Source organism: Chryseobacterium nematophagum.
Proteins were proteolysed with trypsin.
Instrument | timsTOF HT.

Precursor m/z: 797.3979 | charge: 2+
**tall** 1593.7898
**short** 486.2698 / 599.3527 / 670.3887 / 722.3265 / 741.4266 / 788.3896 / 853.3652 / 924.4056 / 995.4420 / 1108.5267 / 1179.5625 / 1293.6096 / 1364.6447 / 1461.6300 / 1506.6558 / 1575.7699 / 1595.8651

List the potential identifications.
TKANALAAMNNSMTR (confidence 99%)

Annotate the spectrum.
722.3265 y6, 853.3652 y7, 924.4056 y8, 995.4420 y9, 1108.5267 y10, 1179.5625 y11, 1293.6096 y12, 1364.6447 y13, 486.2698 b5, 599.3527 b6, 670.3887 b7, 741.4266 b8, 788.3896 prec-H2O++, 1593.7898 prec

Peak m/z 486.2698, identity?
What appears at m/z 486.2698 is b5, namely the first 5 residues (TKANA), charge 1+.

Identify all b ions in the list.
b5, b6, b7 and b8.